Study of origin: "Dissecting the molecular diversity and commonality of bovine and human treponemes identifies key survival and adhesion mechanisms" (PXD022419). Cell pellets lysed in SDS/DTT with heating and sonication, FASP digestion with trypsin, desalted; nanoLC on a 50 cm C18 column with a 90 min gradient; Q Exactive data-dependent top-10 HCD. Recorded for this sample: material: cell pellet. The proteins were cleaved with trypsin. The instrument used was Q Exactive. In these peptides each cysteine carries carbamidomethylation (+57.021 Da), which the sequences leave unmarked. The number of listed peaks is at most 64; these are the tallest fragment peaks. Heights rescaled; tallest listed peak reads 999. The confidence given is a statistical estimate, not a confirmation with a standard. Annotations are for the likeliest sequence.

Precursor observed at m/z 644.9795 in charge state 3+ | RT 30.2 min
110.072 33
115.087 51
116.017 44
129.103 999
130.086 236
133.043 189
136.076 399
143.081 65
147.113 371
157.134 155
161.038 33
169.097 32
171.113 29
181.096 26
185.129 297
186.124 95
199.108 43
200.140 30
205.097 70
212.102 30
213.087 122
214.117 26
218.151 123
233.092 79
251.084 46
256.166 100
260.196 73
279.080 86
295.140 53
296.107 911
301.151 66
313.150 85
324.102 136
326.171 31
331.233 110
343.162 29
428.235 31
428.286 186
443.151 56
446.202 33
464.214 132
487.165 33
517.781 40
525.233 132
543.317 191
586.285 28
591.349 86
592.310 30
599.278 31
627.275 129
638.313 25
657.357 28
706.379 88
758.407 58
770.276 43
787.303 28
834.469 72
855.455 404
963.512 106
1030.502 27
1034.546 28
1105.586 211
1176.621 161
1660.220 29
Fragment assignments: y1-H2O at 129.10 | y1-NH3 at 130.09 | a1 at 133.04 | imm. Y at 136.08 | y1 at 147.11 | internal PT-CO at 171.11 | internal PT-H2O at 181.10 | internal GK at 186.12 | internal PT at 199.11 | y2-H2O at 200.14 | internal NP at 212.10 | internal PD at 213.09 | y2 at 218.15 | internal PTN-H2O at 295.14 | a2 at 296.11 | internal GKD at 301.15 | internal PTN at 313.15 | b2 at 324.10 | internal PDI at 326.17 | y3 at 331.23 | y8 2+ at 428.24 | internal YGKD at 464.21 | b3 at 487.17 | internal PTNPD at 525.23 | y5 at 543.32 | internal PTNPDI at 638.31 | y6 at 657.36 | y7 at 758.41 | b6-NH3 at 770.28 | b6 at 787.30 | y8 at 855.46
Proposed sequence: CYYGKDYKPTNPDIAK - 0.99
Modifications: only the fixed ones | Theoretical neutral mass: 1931.9087 Da | Error: +4.1 ppm | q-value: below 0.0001 | Neutral mass: 1931.917 Da | Stretches of unproven order: C1-Y2, G4-D6, Y7-K8, P12-D13
Likely co-fragmented peptide: IAAAEKDYPALK (2+, m/z 645.36): b2 at 185.13 | b3 at 256.17 | y2 at 260.20 | y4 at 428.29 | y5 at 591.35 | y6 at 706.38 | y7 at 834.47 | y8 at 963.51 | y9 at 1034.55 | y10 at 1105.59 | y11 at 1176.62